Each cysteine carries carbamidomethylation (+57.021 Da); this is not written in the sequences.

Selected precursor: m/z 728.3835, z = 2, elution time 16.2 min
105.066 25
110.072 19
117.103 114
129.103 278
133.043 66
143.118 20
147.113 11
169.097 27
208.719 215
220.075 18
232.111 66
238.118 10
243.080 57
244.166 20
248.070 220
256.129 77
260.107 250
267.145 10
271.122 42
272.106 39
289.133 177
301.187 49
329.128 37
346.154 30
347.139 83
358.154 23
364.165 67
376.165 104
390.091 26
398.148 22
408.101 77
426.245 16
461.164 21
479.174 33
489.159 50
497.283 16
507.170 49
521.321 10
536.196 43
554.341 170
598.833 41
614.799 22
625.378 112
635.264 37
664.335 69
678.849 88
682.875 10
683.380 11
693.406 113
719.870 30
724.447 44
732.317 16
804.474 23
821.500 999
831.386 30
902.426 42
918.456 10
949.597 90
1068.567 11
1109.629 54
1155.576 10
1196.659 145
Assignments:
147.113 → y1 +K
301.187 → y3 +PG
554.341 → y5 +PR
625.378 → y6 +A
724.447 → y7 +V
821.500 → y8 +P
949.597 → y9 +K
1109.629 → y10 +C
1196.659 → y11 +S
598.833 → y11++
678.849 → y12++ +C
260.107 → b2 +VC
347.139 → b3 +S
507.170 → b4 +C
635.264 → b5 +K
732.317 → b6 +P
831.386 → b7 +V
902.426 → b8 +A
1155.576 → b10 +PR
129.103 → y1-H2O
804.474 → y8-NH3
329.128 → b3-H2O
489.159 → b4-H2O
232.111 → a2
479.174 → a4
719.870 → prec-NH3++
169.097 → int. AP
220.075 → int. CS-CO
248.070 → int. CS
289.133 → int. CK
358.154 → int. SCK-H2O
376.165 → int. SCK
390.091 → int. CSC-H2O
408.101 → int. CSC
521.321 → int. PVAPR
536.196 → int. CSCK
133.043 → Imm-C(cam)
Candidate: VCSCKPVAPRPGK
Match confidence: 99%
Other possibilities: n/a
Modified residues: only the fixed ones; Monoisotopic mass: 1454.7486 Da; Intensity explained: 77%; Measured neutral mass: 1454.752 Da

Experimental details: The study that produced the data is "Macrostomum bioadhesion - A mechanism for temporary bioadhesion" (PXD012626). Sample from Macrostomum lignano. Conditions of this sample: strain: DV1; material: tail tissue; extract: deglycosylated. Enzymatic digestion was performed using trypsin. Spectra were recorded on Q Exactive using HCD fragmentation.